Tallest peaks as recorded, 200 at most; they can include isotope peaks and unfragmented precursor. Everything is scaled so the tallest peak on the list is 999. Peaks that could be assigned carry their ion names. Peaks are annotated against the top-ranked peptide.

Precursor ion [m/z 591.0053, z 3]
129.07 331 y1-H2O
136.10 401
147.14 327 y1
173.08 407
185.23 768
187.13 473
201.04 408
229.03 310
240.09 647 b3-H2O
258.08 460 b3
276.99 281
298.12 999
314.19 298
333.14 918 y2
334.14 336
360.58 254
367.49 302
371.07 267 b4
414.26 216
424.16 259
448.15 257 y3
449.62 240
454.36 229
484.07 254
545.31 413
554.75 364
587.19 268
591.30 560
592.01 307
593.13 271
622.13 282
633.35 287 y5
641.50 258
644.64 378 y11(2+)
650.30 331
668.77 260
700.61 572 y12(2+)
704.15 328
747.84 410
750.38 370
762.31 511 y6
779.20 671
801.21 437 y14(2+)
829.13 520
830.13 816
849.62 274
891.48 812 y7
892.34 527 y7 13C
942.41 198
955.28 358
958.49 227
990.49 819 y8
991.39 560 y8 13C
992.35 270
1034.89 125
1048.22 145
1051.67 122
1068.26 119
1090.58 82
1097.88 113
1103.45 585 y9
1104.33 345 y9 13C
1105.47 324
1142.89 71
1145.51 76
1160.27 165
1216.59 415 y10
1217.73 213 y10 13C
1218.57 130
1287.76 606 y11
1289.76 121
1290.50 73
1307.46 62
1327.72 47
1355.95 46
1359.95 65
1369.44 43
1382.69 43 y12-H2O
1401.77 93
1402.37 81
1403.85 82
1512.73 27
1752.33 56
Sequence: LGSLIALLVEEGKDWK [99%]
Mods: none
Molecular formula: C82H135N19O24
Precursor error: +0.8 ppm
Matched intensity: 39%
Neutral mass: 1769.994 Da
Order not shown by the fragments: L1-G2, G12-K13

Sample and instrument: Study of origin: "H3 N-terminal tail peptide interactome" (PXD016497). The sample was prepared from Xenopus laevis. Digestion enzyme: trypsin. Fragmentation was carried out by HCD, with Orbitrap Fusion as the instrument. Low-resolution MS/MS; allow 0.5 m/z on fragment masses.